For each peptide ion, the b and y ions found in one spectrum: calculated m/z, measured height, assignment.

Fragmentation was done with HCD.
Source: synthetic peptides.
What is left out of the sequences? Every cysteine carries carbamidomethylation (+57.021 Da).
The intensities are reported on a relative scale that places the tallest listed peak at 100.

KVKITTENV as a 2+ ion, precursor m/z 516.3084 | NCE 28
118.086 <26> "y(1)"
228.171 <22> "b(2)"
232.129 <100> "y(2)"
336.226 <3> "b(6)++"
356.266 <18> "b(3)"
361.172 <11> "y(3)"
400.747 <18> "b(7)++"
457.769 <90> "b(8)++"
462.219 <12> "y(4)"
469.350 <35> "b(4)"
563.267 <16> "y(5)"
570.397 <26> "b(5)"
671.445 <20> "b(6)"
676.351 <8> "y(6)"
800.488 <98> "b(7)"
804.446 <42> "y(7)"
903.515 <31> "y(8)"
914.531 <42> "b(8)"

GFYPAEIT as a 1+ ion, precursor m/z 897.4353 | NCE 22
362.192 <1> "y(3)"
368.160 <4> "b(3)"
465.213 <3> "b(4)"
530.282 <100> "y(5)"
536.250 <6> "b(5)"
665.293 <33> "b(6)"
693.345 <17> "y(6)"
778.377 <54> "b(7)"

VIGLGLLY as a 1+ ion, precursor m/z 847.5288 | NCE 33
182.081 <3> "y(1)"
213.160 <21> "b(2)"
270.181 <65> "b(3)"
295.165 <35> "y(2)"
383.265 <18> "b(4)"
408.249 <2> "y(3)"
440.287 <100> "b(5)"
465.271 <1> "y(4)"
553.371 <64> "b(6)"
578.355 <3> "y(5)"
635.376 <4> "y(6)"
666.455 <8> "b(7)"
748.460 <1> "y(7)"

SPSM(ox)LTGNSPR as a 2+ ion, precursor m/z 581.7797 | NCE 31
175.119 <2> "y(1)"
185.092 <30> "b(2)"
272.124 <11> "b(3)"
272.172 <13> "y(2)"
359.204 <9> "y(3)"
419.159 <20> "b(4)"
446.221 <2> "y(8)++"
473.247 <7> "y(4)"
489.737 <10> "y(9)++"
530.268 <51> "y(5)"
532.244 <11> "b(5)"
538.264 <60> "y(10)++"
631.316 <100> "y(6)"
633.291 <2> "b(6)"
744.400 <72> "y(7)"
804.356 <2> "b(8)"
891.435 <23> "y(8)"
978.467 <50> "y(9)"
988.440 <2> "b(10)"
1075.520 <1> "y(10)"

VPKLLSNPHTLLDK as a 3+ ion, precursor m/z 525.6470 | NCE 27
147.113 <14> "y(1)"
197.128 <18> "b(2)"
262.140 <7> "y(2)"
325.223 <11> "b(3)"
375.224 <4> "y(3)"
412.237 <36> "y(7)++"
438.307 <11> "b(4)"
469.259 <4> "y(8)++"
493.793 <7> "b(9)++"
512.775 <18> "y(9)++"
569.317 <36> "y(10)++"
589.356 <21> "y(5)"
600.859 <4> "b(11)++"
625.859 <68> "y(11)++"
657.401 <7> "b(12)++"
689.906 <100> "y(12)++"
714.914 <29> "b(13)++"
726.414 <7> "y(6)"
738.433 <68> "y(13)++"
752.466 <11> "b(7)"
823.467 <18> "y(7)"
1024.542 <14> "y(9)"
1137.626 <4> "y(10)"
1250.710 <7> "y(11)"

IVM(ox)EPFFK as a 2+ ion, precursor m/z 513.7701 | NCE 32
147.113 <11> "y(1)"
213.160 <45> "b(2)"
294.181 <26> "y(2)"
360.195 <11> "b(3)"
407.694 <3> "y(6)++"
441.250 <7> "y(3)"
457.228 <15> "y(7)++"
489.238 <3> "b(4)"
538.302 <87> "y(4)"
667.345 <23> "y(5)"
814.380 <100> "y(6)"
913.449 <35> "y(7)"

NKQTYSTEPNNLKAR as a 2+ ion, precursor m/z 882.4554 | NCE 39
175.119 <16> "y(1)"
243.145 <35> "b(2)"
246.156 <9> "y(2)"
371.204 <29> "b(3)"
374.251 <8> "y(3)"
406.741 <3> "y(7)++"
472.251 <5> "b(4)"
487.335 <6> "y(4)"
601.378 <6> "y(5)"
635.315 <2> "b(5)"
715.421 <4> "y(6)"
812.474 <100> "y(7)"
941.516 <18> "y(8)"
1042.564 <24> "y(9)"
1129.596 <52> "y(10)"
1292.659 <45> "y(11)"
1393.707 <53> "y(12)"
1521.766 <19> "y(13)"

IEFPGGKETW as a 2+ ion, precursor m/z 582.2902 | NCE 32
205.097 <7> "y(1)"
243.134 <100> "b(2)"
306.145 <3> "y(2)"
387.693 <62> "y(7)++"
390.202 <6> "b(3)"
461.227 <19> "y(8)++"
563.282 <3> "y(4)"
620.304 <5> "y(5)"
677.325 <19> "y(6)"
774.378 <86> "y(7)"
921.446 <25> "y(8)"
959.483 <1> "b(9)"
1050.489 <3> "y(9)"

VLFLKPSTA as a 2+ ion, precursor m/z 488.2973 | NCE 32
191.103 <7> "y(2)"
213.160 <69> "b(2)"
278.135 <3> "y(3)"
360.228 <10> "b(3)"
375.187 <95> "y(4)"
382.221 <5> "y(7)++"
438.763 <1> "y(8)++"
473.312 <1> "b(4)"
503.282 <57> "y(5)"
616.366 <43> "y(6)"
763.435 <100> "y(7)"
876.519 <13> "y(8)"

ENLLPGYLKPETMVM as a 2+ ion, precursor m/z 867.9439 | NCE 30
150.058 <5> "y(1)"
244.093 <73> "b(2)"
249.127 <7> "y(2)"
357.177 <100> "b(3)"
470.261 <10> "b(4)"
633.317 <3> "y(11)++"
707.310 <15> "y(6)"
787.398 <1> "b(7)"
835.405 <6> "y(7)"
948.489 <4> "y(8)"
1111.553 <2> "y(9)"
1168.574 <3> "y(10)"
1265.627 <54> "y(11)"
1378.711 <2> "y(12)"